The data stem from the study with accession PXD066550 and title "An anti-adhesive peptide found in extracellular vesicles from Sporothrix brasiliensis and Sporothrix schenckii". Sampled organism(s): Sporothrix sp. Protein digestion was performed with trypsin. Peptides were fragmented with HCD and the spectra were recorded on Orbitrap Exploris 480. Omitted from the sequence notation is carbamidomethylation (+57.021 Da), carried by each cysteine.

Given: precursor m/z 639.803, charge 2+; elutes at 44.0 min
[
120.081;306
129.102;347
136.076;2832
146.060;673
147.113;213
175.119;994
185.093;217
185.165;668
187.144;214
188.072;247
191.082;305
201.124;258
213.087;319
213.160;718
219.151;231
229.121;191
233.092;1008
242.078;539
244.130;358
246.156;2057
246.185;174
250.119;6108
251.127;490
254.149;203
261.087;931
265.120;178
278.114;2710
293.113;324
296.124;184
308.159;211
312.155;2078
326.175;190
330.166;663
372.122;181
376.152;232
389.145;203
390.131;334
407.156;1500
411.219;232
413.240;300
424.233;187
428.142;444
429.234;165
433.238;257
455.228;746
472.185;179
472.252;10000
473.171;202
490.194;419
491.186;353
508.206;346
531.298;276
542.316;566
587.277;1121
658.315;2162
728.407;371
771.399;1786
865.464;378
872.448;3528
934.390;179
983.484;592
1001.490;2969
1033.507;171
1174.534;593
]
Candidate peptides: {"NYETIADPEAR": "toss-up, 50%", "NYETLADPEAR": "toss-up, 50%"}
Leucine and isoleucine cannot be told apart here.
Ions assigned for the first candidate: y(4)+ 472.252, a(2)+ 250.119, y(8)+ 872.448, y(9)+ 1001.490, imm(Y) 136.076, b(2)+ 278.114, y(6)+ 658.315, y(2)+ 246.156, y(7)+ 771.399, b(3)+ 407.156, y(5)+ 587.277, y(1)+ 175.119, b(2)-NH3+ 261.087, y(4)-NH3+ 455.228, y(9)-H2O+ 983.484, b(4)-H2O+ 490.194, b(4)+ 508.206, b(3)-NH3+ 390.131, internal YE 293.113, internal DP 213.087, internal DP-CO 185.093, b(3)-H2O+ 389.145, internal YE-CO 265.120